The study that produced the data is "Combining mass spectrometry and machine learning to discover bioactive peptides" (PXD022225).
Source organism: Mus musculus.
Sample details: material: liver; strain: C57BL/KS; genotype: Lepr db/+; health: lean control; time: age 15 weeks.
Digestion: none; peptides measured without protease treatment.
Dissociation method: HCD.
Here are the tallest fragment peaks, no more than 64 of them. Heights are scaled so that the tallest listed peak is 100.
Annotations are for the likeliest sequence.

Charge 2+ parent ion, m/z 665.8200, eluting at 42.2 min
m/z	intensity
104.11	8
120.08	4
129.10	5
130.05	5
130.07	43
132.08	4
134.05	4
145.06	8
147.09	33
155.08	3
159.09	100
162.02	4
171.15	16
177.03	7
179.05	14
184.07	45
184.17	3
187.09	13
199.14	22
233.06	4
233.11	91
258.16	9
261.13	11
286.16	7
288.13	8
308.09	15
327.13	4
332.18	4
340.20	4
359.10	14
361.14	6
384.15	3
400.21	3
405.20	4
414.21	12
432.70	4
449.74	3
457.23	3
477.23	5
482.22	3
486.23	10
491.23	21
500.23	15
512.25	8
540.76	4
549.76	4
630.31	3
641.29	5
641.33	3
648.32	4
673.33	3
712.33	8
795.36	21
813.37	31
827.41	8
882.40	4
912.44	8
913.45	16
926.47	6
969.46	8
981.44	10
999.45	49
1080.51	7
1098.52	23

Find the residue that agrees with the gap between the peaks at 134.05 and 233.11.
Peak-to-peak difference 99.06; matches valine (V), residue mass 99.07.

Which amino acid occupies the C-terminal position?
Aspartate, symbol D.

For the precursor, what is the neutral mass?
It is 1329.625 Da, since (m/z − 1.00728) × 2 gives that value.

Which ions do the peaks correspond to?
134.05: y1; 145.06: a2; 155.08: int. GP; 159.09: immonium W; 171.15: int. VV-CO; 199.14: int. VV; 233.11: y2; 258.16: int. WV-CO; 286.16: int. WV; 288.13: int. TW; 327.13: b4; 332.18: y3; 340.20: int. PGGK; 384.15: b5; 491.23: b10-H2O²⁺; 500.23: b10²⁺; 512.25: b6; 540.76: b11-H2O²⁺; 549.76: b11²⁺; 641.29: b7; 712.33: b8; 795.36: b9-H2O; 813.37: b9; 981.44: b10-H2O; 999.45: b10; 1080.51: b11-H2O; 1098.52: b11

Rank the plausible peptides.
DGPGGKEATWVVD
Probability: 99%
Other contenders: n/a

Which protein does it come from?
Sterol carrier protein 2 (Scp2, P32020), residues 465 to 477.

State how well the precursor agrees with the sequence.
Calculated m/z: 665.8173; error: +4.0 ppm.

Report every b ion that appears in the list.
b4, b5, b6, b7, b8, b9, b10 and b11.